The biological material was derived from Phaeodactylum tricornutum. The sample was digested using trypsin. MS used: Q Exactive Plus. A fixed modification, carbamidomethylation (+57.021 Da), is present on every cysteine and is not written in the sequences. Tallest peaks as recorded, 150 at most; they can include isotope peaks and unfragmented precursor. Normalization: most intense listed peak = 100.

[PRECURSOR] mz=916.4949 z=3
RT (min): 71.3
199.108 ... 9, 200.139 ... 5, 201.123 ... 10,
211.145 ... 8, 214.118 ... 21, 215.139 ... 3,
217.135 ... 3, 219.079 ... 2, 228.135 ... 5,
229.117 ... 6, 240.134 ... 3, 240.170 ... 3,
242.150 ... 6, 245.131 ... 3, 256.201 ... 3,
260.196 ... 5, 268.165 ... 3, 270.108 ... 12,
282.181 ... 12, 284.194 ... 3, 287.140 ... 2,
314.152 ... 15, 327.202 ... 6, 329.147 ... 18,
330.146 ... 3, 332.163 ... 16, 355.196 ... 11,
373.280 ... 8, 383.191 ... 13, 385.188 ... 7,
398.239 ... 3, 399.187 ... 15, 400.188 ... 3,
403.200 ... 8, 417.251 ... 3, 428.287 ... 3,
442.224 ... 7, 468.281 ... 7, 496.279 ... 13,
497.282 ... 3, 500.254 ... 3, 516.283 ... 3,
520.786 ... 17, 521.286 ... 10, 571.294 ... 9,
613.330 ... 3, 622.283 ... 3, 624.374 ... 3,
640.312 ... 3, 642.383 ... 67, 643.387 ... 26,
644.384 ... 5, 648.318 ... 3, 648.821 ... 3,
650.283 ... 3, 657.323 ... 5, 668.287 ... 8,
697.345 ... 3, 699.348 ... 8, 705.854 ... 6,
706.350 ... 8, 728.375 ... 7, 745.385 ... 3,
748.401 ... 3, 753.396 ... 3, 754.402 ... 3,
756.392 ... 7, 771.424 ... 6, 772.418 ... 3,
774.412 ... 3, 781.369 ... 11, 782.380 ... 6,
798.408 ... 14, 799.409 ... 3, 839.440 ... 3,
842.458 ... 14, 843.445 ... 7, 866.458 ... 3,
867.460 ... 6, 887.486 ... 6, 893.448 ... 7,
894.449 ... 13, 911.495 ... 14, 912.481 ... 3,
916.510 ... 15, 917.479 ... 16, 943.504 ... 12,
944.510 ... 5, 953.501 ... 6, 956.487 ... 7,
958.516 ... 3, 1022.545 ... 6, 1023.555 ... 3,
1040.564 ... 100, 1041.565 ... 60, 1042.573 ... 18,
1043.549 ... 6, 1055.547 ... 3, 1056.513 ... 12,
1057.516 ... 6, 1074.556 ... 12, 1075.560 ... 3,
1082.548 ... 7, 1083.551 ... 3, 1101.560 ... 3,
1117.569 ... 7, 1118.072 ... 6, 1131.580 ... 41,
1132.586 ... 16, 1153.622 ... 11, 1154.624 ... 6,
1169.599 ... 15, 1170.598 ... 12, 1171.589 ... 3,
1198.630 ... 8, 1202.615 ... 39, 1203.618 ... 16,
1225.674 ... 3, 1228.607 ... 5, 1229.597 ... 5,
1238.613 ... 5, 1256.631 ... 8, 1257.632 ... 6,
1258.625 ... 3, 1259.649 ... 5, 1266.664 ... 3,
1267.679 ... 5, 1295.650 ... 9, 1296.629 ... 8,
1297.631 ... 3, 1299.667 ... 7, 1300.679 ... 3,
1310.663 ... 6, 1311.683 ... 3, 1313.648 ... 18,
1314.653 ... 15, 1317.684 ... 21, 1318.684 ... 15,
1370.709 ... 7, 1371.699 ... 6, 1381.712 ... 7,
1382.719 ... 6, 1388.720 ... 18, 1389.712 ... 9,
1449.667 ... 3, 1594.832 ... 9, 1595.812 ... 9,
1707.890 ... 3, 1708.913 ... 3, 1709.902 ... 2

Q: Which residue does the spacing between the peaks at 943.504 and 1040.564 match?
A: The peaks are 97.060 apart, matching proline (P) with residue mass 97.053.

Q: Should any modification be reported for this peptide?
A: No, there is none to report.

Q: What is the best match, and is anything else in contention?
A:
1. NVDLSQVHYLSGPIAIPTAEPGDLLK 99%

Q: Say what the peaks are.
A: 260.196 [y2 +LK], 373.280 [y3 +L], 642.383 [y6 +PGD], 771.424 [y7 +E], 842.458 [y8 +A], 943.504 [y9 +T], 1040.564 [y10 +P], 520.786 [y10^2], 1153.622 [y22^2], 1267.679 [y24^2 +DL], 214.118 [b2 +NV], 329.147 [b3 +D], 442.224 [b4 +L], 657.323 [b6 +SQ], 756.392 [b7 +V], 893.448 [b8 +H], 1056.513 [b9 +Y], 1169.599 [b10 +L], 1256.631 [b11 +S], 1313.648 [b12 +G], 705.854 [b13^2 +P], 1594.832 [b15 +IA], 1707.890 [b16 +I], 953.501 [b18^2 +PT], 624.374 [y6-18], 1022.545 [y10-18], 1238.613 [b11-18], 1295.650 [b12-18], 1296.629 [b12-17], 648.318 [b12-18^2], 697.345 [b13-17^2], 753.396 [b14-18^2], 199.108 [PT internal], 200.139 [QV-28 internal], 201.123 [LS internal], 211.145 [PI internal], 228.135 [QV internal], 229.117 [DL internal], 268.165 [GPI internal], 270.108 [PGD internal], 282.181 [PIA internal], 355.196 [LSGP internal], 383.191 [PGDL internal], 399.187 [PTAE internal], 496.279 [PGDLL internal], 400.188 [PTAE internal iso1], 497.282 [PGDLL internal iso1], 521.286 [y10^2 iso1], 643.387 [y6 iso1], 644.384 [y6 iso2], 648.821 [b12-18^2 iso1], 706.350 [b13^2 iso1], 944.510 [y9 iso1], 1023.555 [y10-18 iso1], 1041.565 [y10 iso1], 1042.573 [y10 iso2], 1057.516 [b9 iso1], 1170.598 [b10 iso1], 1257.632 [b11 iso1], 1258.625 [b11 iso2], 1297.631 [b12-17 iso1], 1314.653 [b12 iso1]

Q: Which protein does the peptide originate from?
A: Formidase (PHATRDRAFT_54476, B7FYS6), residues 64 to 89.

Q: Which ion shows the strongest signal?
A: m/z 1040.564: y10, the last 10 residues (PTAEPGDLLK), charge 1+.

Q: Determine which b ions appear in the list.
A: b2, b3, b4, b6, b7, b8, b9, b10, b11, b12, b13, b15, b16 and b18.